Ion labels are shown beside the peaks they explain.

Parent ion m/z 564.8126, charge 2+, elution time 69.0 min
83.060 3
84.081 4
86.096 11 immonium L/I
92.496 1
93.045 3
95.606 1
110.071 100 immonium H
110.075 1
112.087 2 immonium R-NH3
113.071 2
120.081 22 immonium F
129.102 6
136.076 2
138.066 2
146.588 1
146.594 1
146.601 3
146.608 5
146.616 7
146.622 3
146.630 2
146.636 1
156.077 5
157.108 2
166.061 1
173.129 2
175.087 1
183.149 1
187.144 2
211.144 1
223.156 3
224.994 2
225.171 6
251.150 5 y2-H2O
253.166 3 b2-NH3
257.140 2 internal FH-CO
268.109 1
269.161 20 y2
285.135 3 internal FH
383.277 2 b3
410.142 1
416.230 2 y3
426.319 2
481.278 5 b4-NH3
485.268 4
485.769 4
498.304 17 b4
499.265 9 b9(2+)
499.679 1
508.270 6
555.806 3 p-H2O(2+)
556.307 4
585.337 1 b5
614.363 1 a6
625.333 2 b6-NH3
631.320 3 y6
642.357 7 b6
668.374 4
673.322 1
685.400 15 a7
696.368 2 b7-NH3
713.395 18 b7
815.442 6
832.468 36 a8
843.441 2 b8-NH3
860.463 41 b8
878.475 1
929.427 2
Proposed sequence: RLLDSGAFHL (prob. 99%)
Calculated mass: 1127.6087 Da | Error: +1.7 ppm | Backbone bonds with an ion: 7 of 9 | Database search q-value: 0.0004 | Organism: Homo sapiens | Precursor neutral mass: 1127.611 Da | Stretches of unproven order: R1-L3

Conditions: Species: Homo sapiens. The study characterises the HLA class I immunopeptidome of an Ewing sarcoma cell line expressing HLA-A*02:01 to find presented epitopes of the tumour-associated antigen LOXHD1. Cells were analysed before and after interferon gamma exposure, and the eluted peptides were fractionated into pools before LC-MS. Sample details: run type: fraction series; strain: SK-N-MC expressing HLA-A*02:01; material: cells; health: Ewing sarcoma; treatment: interferon gamma; dose: 100 IU/mL; time: 24 h; extract: HLA class I peptides (bb7.2 immunoprecipitation); fraction: 7. No digest: the peptides were measured without adding a protease. The fragmentation method was HCD, and the measurements were made on Orbitrap Fusion.